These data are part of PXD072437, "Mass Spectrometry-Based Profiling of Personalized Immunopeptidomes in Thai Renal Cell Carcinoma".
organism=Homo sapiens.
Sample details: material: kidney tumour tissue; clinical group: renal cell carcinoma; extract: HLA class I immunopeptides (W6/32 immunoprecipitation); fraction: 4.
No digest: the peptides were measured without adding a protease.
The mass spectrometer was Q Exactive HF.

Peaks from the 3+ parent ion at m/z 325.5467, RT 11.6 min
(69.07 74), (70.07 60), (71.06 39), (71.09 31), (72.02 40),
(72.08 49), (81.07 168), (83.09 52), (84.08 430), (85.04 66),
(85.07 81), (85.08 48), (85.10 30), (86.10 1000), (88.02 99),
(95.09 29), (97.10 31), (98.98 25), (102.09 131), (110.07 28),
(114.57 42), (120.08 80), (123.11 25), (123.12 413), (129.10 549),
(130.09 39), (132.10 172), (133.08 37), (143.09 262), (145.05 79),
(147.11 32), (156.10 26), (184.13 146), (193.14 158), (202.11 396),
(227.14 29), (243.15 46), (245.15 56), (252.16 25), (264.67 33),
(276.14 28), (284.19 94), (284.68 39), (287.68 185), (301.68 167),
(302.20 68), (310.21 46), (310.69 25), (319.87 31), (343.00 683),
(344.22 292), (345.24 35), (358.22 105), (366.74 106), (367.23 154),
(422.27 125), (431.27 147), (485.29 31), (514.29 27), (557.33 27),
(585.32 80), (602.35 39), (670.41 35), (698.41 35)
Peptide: RRAFALKI
Confidence in the match: highly likely
Elemental formula: C45H79N15O9; Monoisotopic mass: 973.6185 Da; Cleavages seen: 3 of 7; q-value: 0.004; Source protein: Dedicator of cytokinesis protein 8 (DOCK8, Q8NF50); Order not fixed by the main ion series: R1-A5
What each peak is:
132.10 → y1 +I
602.35 → b5
301.68 → b5(2+)
358.22 → b6(2+) +L
422.27 → b7(2+) +K
287.68 → y5-NH3(2+)
514.29 → b4-NH3
585.32 → b5-NH3
698.41 → b6-NH3
319.87 → parent-NH3(3+)
84.08 → imm K-NH3
86.10 → imm L/I
120.08 → imm F